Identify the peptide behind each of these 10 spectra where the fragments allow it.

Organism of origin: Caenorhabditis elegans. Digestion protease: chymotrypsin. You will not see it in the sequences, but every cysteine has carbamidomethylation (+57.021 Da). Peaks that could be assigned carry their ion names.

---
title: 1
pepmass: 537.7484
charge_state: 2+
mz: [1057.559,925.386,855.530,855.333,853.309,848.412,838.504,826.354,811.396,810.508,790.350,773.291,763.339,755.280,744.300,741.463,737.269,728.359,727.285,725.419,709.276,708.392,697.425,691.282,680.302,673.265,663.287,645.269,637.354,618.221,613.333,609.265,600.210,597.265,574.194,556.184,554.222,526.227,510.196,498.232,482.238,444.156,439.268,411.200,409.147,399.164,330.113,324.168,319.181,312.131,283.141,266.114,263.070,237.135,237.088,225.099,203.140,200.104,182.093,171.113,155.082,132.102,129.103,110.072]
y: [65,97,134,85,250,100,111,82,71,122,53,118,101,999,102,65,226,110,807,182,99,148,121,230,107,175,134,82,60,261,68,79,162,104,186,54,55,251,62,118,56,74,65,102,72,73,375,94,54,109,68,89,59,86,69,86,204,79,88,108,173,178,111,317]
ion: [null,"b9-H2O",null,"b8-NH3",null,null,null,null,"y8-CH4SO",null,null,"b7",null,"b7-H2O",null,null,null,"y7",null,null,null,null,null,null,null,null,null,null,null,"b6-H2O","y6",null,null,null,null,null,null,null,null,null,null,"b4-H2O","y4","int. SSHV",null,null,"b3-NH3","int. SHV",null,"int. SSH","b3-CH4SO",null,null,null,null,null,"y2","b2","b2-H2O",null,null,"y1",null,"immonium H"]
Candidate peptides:
1) QAM(+15.99)DSSHVAL	near certain
Chemical formula: C43H71N13O17S; Mass error: +1.0 ppm

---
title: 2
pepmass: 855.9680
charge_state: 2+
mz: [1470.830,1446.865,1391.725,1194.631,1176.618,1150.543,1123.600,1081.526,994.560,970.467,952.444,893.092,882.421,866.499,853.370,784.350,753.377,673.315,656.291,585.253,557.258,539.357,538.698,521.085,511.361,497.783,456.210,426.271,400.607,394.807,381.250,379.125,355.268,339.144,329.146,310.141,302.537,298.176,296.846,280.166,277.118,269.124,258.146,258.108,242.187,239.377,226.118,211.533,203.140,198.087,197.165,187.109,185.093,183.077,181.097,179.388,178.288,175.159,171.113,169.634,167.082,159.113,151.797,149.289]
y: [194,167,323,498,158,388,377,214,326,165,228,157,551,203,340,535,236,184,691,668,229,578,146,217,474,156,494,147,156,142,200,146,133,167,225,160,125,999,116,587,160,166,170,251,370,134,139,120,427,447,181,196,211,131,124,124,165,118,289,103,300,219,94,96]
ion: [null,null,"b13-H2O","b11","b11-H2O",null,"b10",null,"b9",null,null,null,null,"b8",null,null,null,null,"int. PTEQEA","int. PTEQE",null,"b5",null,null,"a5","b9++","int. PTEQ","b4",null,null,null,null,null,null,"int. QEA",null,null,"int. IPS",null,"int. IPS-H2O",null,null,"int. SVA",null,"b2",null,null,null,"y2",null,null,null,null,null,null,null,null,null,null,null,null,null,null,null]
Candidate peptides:
1) KIPSLPTEQEAQSVAL	near certain
Chemical formula: C75H127N19O26; Mass error: +0.9 ppm

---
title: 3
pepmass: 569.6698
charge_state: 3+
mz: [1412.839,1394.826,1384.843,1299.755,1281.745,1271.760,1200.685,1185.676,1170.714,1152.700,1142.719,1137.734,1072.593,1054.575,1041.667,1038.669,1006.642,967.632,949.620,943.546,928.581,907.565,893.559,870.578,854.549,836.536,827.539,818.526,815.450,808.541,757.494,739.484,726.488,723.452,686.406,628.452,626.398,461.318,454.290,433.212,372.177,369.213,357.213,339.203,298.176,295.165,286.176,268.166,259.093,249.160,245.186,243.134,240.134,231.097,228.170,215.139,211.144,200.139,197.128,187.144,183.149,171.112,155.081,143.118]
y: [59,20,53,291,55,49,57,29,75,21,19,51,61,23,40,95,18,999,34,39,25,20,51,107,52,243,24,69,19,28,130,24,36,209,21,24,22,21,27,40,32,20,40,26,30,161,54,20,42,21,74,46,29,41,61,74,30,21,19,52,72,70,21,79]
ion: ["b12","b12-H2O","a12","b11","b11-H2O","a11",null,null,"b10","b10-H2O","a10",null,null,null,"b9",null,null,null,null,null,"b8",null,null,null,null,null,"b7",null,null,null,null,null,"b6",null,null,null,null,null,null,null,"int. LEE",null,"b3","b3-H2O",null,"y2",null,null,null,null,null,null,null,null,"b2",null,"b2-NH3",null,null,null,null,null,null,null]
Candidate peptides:
1) VKEKKITTLEEIYL	near certain
Chemical formula: C79H135N17O24; Mass error: +0.6 ppm

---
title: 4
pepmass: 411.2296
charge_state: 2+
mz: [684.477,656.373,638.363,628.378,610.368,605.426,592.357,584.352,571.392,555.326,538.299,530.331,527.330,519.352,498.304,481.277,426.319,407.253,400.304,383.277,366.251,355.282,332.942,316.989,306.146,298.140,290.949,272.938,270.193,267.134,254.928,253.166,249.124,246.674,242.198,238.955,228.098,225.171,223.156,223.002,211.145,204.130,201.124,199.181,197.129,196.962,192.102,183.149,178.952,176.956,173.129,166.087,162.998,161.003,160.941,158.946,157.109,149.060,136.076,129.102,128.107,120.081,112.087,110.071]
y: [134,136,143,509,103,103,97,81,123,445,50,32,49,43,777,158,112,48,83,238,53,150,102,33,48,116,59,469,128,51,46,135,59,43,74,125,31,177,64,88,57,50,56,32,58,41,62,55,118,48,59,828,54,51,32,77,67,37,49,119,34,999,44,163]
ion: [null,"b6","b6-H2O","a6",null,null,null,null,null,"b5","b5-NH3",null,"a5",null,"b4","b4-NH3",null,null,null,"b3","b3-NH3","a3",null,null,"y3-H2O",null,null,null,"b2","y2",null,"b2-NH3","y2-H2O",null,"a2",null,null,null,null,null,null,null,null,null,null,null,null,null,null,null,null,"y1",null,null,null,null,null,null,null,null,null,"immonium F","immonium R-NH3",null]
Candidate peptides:
1) RLLDGTF	very likely
Chemical formula: C37H60N10O11; Mass error: +0.4 ppm

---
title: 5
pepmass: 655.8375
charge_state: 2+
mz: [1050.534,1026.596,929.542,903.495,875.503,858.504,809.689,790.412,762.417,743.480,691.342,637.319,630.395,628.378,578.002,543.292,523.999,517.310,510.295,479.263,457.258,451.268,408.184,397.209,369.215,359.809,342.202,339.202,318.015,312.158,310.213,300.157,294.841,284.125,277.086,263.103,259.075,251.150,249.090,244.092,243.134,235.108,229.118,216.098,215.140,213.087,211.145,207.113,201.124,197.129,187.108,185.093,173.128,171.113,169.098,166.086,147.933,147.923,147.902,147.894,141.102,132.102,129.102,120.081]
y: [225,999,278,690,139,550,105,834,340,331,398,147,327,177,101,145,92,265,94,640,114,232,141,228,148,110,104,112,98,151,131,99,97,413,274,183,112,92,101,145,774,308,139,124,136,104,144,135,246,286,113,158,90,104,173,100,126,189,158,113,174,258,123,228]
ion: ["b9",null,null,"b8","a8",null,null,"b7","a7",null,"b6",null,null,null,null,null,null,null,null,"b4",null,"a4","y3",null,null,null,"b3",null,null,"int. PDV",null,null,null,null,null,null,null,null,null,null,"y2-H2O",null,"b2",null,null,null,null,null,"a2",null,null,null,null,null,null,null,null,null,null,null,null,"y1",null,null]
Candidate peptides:
1) DLLHPDVIM(+15.99)EL	near certain
Chemical formula: C58H95N13O19S; Mass error: +1.3 ppm

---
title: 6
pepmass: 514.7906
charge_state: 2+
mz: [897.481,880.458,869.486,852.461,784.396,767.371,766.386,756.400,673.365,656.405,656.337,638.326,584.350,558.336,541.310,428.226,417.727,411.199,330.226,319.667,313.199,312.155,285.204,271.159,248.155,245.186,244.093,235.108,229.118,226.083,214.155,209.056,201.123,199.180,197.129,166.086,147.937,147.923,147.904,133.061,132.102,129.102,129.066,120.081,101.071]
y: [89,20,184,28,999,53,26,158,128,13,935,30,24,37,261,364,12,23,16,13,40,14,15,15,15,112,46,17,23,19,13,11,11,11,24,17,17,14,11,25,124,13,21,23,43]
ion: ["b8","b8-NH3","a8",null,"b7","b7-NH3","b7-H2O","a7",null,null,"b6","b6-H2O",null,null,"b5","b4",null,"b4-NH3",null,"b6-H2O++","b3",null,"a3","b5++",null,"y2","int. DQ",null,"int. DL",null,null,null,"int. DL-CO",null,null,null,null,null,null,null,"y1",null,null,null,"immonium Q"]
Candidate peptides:
1) RGVDLDQLL	near certain
Chemical formula: C44H77N13O15; Mass error: +0.4 ppm

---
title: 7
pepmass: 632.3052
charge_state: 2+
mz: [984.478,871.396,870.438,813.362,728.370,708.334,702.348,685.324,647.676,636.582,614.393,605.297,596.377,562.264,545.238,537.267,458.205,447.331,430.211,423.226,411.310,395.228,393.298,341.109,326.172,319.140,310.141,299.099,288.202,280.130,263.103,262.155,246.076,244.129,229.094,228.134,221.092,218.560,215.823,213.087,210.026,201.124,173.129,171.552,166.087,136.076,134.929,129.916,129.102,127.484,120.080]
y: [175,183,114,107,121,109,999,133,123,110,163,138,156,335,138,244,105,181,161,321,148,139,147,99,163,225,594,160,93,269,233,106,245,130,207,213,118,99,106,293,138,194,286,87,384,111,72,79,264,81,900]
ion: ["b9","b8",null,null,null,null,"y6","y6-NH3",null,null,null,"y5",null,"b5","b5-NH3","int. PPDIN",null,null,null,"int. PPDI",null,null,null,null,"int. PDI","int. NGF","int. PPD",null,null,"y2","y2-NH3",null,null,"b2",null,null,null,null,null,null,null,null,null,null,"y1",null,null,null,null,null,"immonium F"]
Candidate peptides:
1) DKNGFPPDINF	very likely
Chemical formula: C58H82N14O18; Mass error: +2.1 ppm

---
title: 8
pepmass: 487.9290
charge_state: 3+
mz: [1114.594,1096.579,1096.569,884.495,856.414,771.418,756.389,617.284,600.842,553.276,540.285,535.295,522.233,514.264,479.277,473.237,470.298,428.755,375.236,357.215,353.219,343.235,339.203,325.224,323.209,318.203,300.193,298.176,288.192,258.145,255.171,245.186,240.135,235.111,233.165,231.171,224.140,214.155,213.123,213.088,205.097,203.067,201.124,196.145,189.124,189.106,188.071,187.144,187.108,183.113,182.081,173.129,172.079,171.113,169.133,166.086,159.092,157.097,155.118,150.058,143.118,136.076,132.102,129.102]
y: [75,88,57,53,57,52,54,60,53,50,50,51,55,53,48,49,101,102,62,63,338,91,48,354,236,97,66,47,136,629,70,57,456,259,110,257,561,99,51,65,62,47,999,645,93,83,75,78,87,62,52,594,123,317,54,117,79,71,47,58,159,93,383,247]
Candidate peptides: unidentified

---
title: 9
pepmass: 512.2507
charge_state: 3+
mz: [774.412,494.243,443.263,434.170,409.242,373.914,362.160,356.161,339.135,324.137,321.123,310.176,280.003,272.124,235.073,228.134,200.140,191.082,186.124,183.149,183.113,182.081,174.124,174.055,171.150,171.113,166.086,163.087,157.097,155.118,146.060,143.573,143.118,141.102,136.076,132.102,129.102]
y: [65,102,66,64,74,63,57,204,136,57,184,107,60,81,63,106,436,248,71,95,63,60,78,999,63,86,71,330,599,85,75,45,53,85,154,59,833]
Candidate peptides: no reliable match

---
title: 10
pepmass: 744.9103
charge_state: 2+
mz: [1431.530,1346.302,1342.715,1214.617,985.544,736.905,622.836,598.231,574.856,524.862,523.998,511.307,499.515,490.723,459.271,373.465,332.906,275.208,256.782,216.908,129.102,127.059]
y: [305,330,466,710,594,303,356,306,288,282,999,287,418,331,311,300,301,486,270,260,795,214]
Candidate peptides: unidentified